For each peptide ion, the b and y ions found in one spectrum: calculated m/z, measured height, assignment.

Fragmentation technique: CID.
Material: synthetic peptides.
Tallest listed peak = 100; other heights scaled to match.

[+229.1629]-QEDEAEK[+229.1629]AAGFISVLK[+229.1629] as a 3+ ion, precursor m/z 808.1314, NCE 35
358.2288 11 b1+
376.2757 39 y1+
487.2714 15 b2+
489.3598 38 y2+
532.3393 2 y8++
588.4282 19 y3+
602.2983 76 b3+
644.8429 46 b7++
675.4603 68 y4+
680.3615 61 b8++
715.8800 69 b9++
731.3409 24 b4+
744.3907 66 b10++
746.4868 48 y10++
788.5443 39 y5+
811.0081 1 y11++
817.9249 74 b11++
846.5267 16 y12++
874.4670 77 b12++
911.0479 83 y13++
917.9830 47 b13++
931.4206 23 b6+
935.6127 17 y6+
967.5172 24 b14++
968.5614 31 y14++
992.6342 39 y7+
1024.0592 42 b15++
1033.0828 38 y15++
1063.6713 25 y8+
1134.7084 100 y9+
1288.6785 2 b7+
1359.7156 2 b8+
1430.7527 1 b9+

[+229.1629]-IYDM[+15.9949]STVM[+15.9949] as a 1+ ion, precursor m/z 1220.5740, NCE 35
506.3176 7 b2+
621.3445 59 b3+
768.3799 9 b4+
855.4120 9 b5+
878.3270 3 y7+
956.4597 29 b6+
1055.5281 100 b7+

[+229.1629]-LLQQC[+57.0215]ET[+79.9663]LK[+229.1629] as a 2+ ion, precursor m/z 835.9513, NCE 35
343.2543 24 b1+
376.2757 48 y1+
456.3383 26 b2+
489.3598 100 y2+
584.3969 40 b3+
664.8278 2 y8++
670.3738 5 y3+
712.4555 28 b4+
799.4164 4 y4+
872.4861 12 b5+
959.4470 3 y5+
1001.5287 30 b6+
1087.5056 1 y6+
1182.5427 2 b7+
1215.5642 8 y7+
1295.6268 4 b8+
1328.6483 9 y8+

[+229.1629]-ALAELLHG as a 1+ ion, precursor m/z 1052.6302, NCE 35
414.2914 4 b2+
485.3285 6 b3+
614.3711 31 b4+
639.3461 2 y6+
727.4551 64 b5+
752.4301 3 y7+
840.5392 100 b6+
977.5981 39 b7+

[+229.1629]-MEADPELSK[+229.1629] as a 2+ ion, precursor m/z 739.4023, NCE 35
361.2107 4 b1+
376.2757 4 y1+
463.3078 6 y2+
490.2533 9 b2+
561.2904 4 b3+
576.3918 9 y3+
676.3173 99 b4+
802.4872 100 y5+
902.4127 5 b6+
917.5141 4 y6+
988.5513 6 y7+
1015.4968 3 b7+
1102.5288 2 b8+
1117.5939 4 y8+

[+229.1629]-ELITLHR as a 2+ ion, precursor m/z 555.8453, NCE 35
175.1190 45 y1+
312.1779 9 y2+
359.2128 45 b1+
376.7425 15 y6++
425.2619 20 y3+
468.7894 28 b6++
472.2969 40 b2+
526.3096 64 y4+
585.3809 30 b3+
639.3937 33 y5+
686.4286 49 b4+
752.4777 53 y6+
799.5127 100 b5+
936.5716 86 b6+